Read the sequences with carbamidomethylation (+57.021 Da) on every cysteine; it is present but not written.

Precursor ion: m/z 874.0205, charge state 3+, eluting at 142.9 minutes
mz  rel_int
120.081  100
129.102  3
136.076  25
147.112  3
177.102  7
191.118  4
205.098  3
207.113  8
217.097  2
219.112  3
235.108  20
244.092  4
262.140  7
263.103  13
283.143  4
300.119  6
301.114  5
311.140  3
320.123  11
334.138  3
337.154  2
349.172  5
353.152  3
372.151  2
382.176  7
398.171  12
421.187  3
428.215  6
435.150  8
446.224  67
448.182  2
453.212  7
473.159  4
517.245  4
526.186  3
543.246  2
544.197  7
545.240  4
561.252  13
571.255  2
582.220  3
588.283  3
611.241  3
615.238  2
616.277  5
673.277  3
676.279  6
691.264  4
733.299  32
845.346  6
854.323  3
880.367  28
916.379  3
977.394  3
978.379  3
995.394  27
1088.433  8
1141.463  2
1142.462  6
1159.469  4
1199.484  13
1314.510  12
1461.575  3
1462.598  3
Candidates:
#1 YAYFAGGDAGDAFDGFDFGDDPSDK [0.99]
Formula: C118H150N26O43
Calculated mass: 2619.0350 Da
Precursor mass error: +1.8 ppm
Intensity explained: 91%
Backbone bonds with an ion: 20 of 24
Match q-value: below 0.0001
Taxon: Homo sapiens
Neutral mass: 2619.040 Da
Termini: one end was not made by the enzyme
Order taken from the database: Y1-A2, G6-D8, G10-D11
Peak annotations:
147.112	y_1
262.140	y_2
349.172	y_3
446.224	y_4
561.252	y_5
676.279	y_6
733.299	y_7
880.367	y_8
995.394	y_9
1142.462	y_10
1199.484	y_11
1314.510	y_12
1461.575	y_13
235.108	b_2
398.171	b_3
545.240	b_4
616.277	b_5
845.346	b_8
916.379	b_9
1088.433	b_11
1159.469	b_12
129.102	y_1-H2O
428.215	y_4-H2O
543.246	y_5-H2O
217.097	b_2-H2O
1141.463	b_12-H2O
207.113	a_2
517.245	a_4
588.283	a_5
177.102	int GF-CO
191.118	int FA-CO
205.098	int GF
219.112	int FA
244.092	int GDA
263.103	int FD
283.143	int YF-CO
300.119	int DPS
301.114	int AGGD
311.140	int YF
320.123	int FDG
334.138	int DAF
382.176	int AYF
435.150	int DGFD
453.212	int AYFA
120.081	F immonium
136.076	Y immonium

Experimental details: Taxonomy: Homo sapiens. Sample conditions: material: L-PRF conditioned medium; extract: conditioned medium, 3 kDa ultrafiltration. Cleaved with trypsin. MS2 spectra: HCD, acquired on LTQ Orbitrap Elite.